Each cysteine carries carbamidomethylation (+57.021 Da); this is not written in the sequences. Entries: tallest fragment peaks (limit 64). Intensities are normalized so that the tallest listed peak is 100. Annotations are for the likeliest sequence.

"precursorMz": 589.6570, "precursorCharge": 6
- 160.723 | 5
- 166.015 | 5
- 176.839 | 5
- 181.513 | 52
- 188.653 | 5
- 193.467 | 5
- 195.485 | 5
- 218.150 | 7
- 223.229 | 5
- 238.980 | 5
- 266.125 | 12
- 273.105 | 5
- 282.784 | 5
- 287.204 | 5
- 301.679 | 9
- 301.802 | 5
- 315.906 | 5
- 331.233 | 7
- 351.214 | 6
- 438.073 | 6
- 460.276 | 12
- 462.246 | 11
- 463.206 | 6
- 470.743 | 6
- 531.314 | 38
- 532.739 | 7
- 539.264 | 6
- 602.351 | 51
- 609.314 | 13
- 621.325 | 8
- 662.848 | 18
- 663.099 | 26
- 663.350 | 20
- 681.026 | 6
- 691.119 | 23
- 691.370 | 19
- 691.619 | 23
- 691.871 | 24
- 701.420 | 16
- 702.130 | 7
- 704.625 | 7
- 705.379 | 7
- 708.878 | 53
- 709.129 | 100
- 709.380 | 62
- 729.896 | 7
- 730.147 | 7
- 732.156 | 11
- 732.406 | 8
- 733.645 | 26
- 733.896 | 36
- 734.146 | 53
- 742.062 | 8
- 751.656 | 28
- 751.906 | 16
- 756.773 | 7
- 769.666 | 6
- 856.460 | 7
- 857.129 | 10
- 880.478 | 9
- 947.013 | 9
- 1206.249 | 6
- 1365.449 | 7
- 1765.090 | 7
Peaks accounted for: 218.150 y2, 331.233 y3, 460.276 y4, 531.314 y5, 602.351 y6, 301.679 y6^2+, 701.420 y7, 351.214 y7^2+, 266.125 b3, 462.246 b5, 609.314 b6, 470.743 b9^2+, 621.325 b12^2+
Assignment: HGAPVFPPHTTVLGDIERPGGRQEVLAVAAELAK (prob. 0.90)
Chemical formula: C158H254N46O46 | Calculated mass: 3531.8950 Da | Cleavages seen: 11 of 33 | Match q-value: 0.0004 | Observed mass: 3531.898 Da

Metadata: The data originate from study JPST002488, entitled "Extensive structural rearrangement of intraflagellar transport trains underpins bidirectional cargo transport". The material is from Chlamydomonas reinhardtii. Experimental condition: strain: CC-4422 (dhc1b-3, mt+); genotype: dhc1b-3 temperature-sensitive dynein-2 heavy chain mutant; material: cilia; treatment: 34 °C for 10 hours, in situ DSSO cross-linking; medium: Tris-acetate-phosphate (TAP); extract: DSSO cross-linked peptides, size exclusion chromatography fraction; fraction: SEC A4. Digestion: trypsin. Instrument of acquisition: Orbitrap Eclipse.